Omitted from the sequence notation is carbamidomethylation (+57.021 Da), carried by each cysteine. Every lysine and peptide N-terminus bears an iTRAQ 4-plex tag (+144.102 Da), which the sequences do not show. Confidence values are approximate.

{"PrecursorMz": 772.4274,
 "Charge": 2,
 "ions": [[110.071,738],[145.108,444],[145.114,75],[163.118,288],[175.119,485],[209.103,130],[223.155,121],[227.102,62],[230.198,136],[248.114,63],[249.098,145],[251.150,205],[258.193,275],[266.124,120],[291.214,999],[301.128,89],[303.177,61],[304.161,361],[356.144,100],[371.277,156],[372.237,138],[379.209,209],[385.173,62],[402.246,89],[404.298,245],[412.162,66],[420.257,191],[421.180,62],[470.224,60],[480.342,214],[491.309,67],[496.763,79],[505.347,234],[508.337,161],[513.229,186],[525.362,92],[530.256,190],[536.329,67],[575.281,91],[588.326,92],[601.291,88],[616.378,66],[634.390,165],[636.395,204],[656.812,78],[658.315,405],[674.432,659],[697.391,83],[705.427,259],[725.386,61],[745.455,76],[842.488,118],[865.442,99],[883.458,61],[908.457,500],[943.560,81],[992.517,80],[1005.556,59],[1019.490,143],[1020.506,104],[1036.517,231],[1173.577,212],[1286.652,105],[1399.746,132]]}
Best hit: ILHQHLGAPEER
ID confidence: 99%
Other possibilities: n/a
Modified residues: only the fixed ones
Share of listed intensity explained: 52%
Cleavages seen: 9 of 11
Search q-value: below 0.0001
Protein: Myoferlin (Myof, Q69ZN7)
Protein positions: 1702-1713
Organism: Mus musculus
Neutral mass: 1542.840 Da
Stretches of unproven order: H5-L6, P9-E10
Fragment matches:
ion	m/z
Imm-H	110.071
intact tag	145.108
y1	175.119
internal LH-CO	223.155
internal PE	227.102
a1	230.198
internal LH	251.150
b1	258.193
internal HQ	266.124
y2	304.161
internal PEE	356.144
b2	371.277
internal LHQ	379.209
a3	480.342
b3	508.337
y4-NH3	513.229
y4	530.256
y5	601.291
b4	636.395
y6	658.315
y8	908.457
b7	943.560
y9-NH3	1019.490
y9	1036.517
y10	1173.577
y11	1286.652

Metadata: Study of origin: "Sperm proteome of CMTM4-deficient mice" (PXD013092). In terms of species, the sample is from Mus musculus. Conditions of this sample: material: sperm; itraq mix: Cmtm4 knockout and wild type. The digestion used trypsin. MS used: Q Exactive.